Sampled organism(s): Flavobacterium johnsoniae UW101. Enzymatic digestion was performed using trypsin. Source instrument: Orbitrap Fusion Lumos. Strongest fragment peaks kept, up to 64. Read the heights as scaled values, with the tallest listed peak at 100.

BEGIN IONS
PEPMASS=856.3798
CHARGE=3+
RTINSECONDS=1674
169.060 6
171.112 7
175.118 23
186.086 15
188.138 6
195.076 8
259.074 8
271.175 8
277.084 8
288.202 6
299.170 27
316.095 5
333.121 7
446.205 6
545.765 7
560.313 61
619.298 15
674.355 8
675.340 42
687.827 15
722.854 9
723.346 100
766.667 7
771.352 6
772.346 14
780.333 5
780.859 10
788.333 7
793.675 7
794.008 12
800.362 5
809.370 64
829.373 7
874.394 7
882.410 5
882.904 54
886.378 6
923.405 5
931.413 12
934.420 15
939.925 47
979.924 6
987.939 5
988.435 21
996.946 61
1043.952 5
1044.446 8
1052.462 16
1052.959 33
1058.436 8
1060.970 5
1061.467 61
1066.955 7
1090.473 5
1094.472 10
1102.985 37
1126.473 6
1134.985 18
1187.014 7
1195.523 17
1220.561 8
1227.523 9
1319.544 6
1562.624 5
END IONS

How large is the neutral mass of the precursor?
2566.118 Da, i.e. (m/z − 1.00728) × 3.

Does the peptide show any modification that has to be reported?
Yes. Modification entry: oxidation on M4 and deamidation on N18.

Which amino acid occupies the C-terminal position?
R, arginine.

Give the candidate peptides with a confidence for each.
IGQM[Oxidation]ENNFGDAHFRGSDN[Deamidated]GNTIR
Reliability: very high

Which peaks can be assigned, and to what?
175.12 -> y1+ | 288.20 -> y2+ | 560.31 -> y5+ | 675.34 -> y6+ | 934.42 -> y9+ | 545.77 -> y10++ | 619.30 -> y11++ | 687.83 -> y12++ | 723.35 -> y13++ | 780.86 -> y14++ | 809.37 -> y15++ | 882.90 -> y16++ | 939.93 -> y17++ | 996.95 -> y18++ | 1061.47 -> y19++ | 1134.99 -> y20++ | 1227.52 -> y22++ | 171.11 -> b2+ | 299.17 -> b3+ | 446.21 -> b4+ | 1220.56 -> y11-NH3+ | 800.36 -> y15-H2O++ | 874.39 -> y16-NH3++ | 931.41 -> y17-NH3++ | 987.94 -> y18-H2O++ | 988.44 -> y18-NH3++ | 1052.46 -> y19-H2O++ | 1052.96 -> y19-NH3++ | 1102.99 -> y20-CH4SO++ | 1126.47 -> y20-NH3++ | 1195.52 -> y22-CH4SO++ | 271.18 -> a3+ | 186.09 -> int(GQ) | 259.07 -> int(M[Oxidation]E-H2O) | 277.08 -> int(M[Oxidation]E) | 333.12 -> int(GQM[Oxidation])

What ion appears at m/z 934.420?
For m/z 934.420, the assignment is y9+: the last 9 residues (GSDNGNTIR), charge 1+.

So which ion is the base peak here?
The peak at m/z 723.346 is the ion y13++, which here means the last 13 residues (AHFRGSDNGNTIR), charge 2+.